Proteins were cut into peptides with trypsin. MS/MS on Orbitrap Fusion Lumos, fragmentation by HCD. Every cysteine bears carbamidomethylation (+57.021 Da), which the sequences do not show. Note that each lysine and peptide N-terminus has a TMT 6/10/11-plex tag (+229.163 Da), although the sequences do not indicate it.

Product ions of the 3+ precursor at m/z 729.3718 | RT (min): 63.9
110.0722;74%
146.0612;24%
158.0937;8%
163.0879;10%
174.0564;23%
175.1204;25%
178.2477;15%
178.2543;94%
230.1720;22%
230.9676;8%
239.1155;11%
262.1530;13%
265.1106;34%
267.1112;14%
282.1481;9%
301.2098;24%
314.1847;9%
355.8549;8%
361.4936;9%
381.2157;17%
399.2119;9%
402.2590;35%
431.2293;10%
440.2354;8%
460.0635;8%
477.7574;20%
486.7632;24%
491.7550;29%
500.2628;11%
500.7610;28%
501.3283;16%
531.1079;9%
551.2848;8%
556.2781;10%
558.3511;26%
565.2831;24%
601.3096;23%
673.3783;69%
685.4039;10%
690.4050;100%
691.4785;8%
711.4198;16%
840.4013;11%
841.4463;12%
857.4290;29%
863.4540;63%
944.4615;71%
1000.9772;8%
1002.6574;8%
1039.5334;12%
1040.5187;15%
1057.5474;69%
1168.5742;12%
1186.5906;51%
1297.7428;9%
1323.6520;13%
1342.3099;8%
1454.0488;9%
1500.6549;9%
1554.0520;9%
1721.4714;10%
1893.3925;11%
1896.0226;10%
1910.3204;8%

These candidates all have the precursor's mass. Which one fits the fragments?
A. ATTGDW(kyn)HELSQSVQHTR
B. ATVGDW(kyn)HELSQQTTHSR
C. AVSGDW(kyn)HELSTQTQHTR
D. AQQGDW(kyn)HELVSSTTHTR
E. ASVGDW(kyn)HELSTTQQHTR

It is B, ATVGDW(kyn)HELSQQTTHSR. b and y ion matches: 3 for A, 18 for B, 2 for C, 2 for D and 2 for E.

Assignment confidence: 0.90
Peak identities: immonium H 110.0722, y1-NH3 158.0937, y1 175.1204, tag ion 230.1720, int TH 239.1155, y2 262.1530, int HE 267.1112, b1 301.2098, y3 399.2119, b2 402.2590, b7-H2O++ 491.7550, y4 500.2628, b7++ 500.7610, b3 501.3283, b8-H2O++ 556.2781, b4 558.3511, b8++ 565.2831, y5 601.3096, b5 673.3783, y7-NH3 840.4013, y7 857.4290, b6 863.4540, y8 944.4615, y9-H2O 1039.5334, y9-NH3 1040.5187, y9 1057.5474, y10-H2O 1168.5742, y10 1186.5906, y11 1323.6520